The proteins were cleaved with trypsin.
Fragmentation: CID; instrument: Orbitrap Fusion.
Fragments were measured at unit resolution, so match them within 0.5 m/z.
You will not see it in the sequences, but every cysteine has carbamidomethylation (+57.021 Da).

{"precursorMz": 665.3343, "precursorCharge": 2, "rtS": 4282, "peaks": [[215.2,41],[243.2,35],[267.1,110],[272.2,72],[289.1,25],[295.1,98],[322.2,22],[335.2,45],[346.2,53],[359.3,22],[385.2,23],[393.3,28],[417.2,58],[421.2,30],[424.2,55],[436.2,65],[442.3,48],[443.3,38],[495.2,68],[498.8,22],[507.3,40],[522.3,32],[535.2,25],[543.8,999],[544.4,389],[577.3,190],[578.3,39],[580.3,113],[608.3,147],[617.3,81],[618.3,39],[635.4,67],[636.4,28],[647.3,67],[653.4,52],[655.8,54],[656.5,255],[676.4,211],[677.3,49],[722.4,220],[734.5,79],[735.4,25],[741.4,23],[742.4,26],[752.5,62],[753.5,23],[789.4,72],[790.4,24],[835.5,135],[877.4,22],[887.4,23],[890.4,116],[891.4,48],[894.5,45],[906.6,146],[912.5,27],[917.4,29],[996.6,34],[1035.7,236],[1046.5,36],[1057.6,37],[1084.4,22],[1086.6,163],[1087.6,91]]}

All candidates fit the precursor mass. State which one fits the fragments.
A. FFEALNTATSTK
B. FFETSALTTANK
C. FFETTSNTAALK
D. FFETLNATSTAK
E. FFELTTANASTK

FFEALNTATSTK, option A.

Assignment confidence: 99%
Explained peaks: 267.1 -> a2, 295.1 -> b2, 335.2 -> y3, 424.2 -> b3, 436.2 -> y4, 495.2 -> b4, 507.3 -> y5, 580.3 -> a5, 608.3 -> b5 or y6, 656.5 -> precursor-H2O++, 722.4 -> y7 or b6, 835.5 -> y8, 877.4 -> b8-NH3, 894.5 -> b8, 906.6 -> y9, 1035.7 -> y10